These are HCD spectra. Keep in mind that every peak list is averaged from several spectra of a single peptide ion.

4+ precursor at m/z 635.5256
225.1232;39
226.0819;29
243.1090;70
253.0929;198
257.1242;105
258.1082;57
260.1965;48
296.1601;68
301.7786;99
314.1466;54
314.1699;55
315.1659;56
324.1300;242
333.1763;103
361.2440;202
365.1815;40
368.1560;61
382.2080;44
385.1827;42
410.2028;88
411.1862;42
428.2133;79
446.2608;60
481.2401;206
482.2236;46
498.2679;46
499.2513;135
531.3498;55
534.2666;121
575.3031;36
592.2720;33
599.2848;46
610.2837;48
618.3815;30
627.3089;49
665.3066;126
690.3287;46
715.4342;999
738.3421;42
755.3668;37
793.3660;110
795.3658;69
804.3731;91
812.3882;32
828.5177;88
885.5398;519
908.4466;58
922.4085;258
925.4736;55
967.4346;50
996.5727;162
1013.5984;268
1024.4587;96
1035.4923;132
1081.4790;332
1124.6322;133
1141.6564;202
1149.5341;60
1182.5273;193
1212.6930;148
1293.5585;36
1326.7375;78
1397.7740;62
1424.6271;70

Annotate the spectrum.
mz,ion
333.1763,y3 +EGK
446.2608,y4 +I
575.3031,y5 +E
690.3287,y6 +D
804.3731,y7 +N
967.4346,y8 +Y
1024.4587,y9 +G
1081.4790,y10 +G
253.0929,b2 +DH
324.1300,b3 +A
534.2666,b5 +PL
665.3066,b6 +M
793.3660,b7 +Q
922.4085,b8 +E
1035.4923,b9 +I
1149.5341,b10 +N
315.1659,y3-H2O
599.2848,int PLMQE

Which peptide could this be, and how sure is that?
DHAPLMQEINQT[+79.9663]GGYNDEIEGK
Confidence in the match: confident

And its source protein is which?
ATP synthase subunit alpha (atpA, P0ABB0), residues 478 to 499.

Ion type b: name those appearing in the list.
b2, b3, b5, b6, b7, b8, b9 and b10.

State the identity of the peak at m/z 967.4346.
The ion observed at m/z 967.4346 is y8. It represents the last 8 residues (YNDEIEGK), charge 1+.

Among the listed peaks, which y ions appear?
y3, y4, y5, y6, y7, y8, y9 and y10.